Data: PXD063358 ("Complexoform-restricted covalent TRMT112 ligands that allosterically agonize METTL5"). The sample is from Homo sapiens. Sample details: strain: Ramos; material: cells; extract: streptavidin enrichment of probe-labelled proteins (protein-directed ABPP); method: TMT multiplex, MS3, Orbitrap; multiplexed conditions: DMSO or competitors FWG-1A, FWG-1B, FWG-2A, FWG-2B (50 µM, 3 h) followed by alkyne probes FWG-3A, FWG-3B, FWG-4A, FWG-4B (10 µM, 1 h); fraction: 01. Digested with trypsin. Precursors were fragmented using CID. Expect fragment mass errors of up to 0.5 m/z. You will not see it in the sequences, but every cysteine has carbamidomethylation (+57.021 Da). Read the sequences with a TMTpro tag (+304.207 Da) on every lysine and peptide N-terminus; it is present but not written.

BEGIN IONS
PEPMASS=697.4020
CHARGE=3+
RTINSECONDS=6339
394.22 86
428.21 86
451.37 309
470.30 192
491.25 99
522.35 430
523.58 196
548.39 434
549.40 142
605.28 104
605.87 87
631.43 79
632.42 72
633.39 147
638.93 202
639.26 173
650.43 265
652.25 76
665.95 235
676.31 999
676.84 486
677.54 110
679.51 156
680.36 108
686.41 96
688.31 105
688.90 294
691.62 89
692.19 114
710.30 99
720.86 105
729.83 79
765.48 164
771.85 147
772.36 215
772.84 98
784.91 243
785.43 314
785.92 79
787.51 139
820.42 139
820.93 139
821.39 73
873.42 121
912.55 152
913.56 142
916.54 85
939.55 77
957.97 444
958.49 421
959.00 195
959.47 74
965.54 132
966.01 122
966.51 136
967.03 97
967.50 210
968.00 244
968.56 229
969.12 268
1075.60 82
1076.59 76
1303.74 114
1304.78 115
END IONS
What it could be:
#1 AYILFYVEHQAK (0.99)
Mods: only the fixed ones | Elemental formula: C88[13C]14H154N18[15N]4O24 | Calculated monoisotopic mass: 2089.1857 Da | Bond coverage: 8 of 11 | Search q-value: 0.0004 | Residues the ladder does not order: A1-L4
Interpreted peaks:
522.35	y2
451.37	y1
650.43	y3
784.91	b10(2+)
765.48	b4
912.55	b5
633.39	y3-NH3
820.93	b11(2+)
787.51	y4
1304.78	b8 M+1
1303.74	b8
720.86	b9(2+)
691.62	precursor-H2O(3+)
916.54	y5
1075.60	b6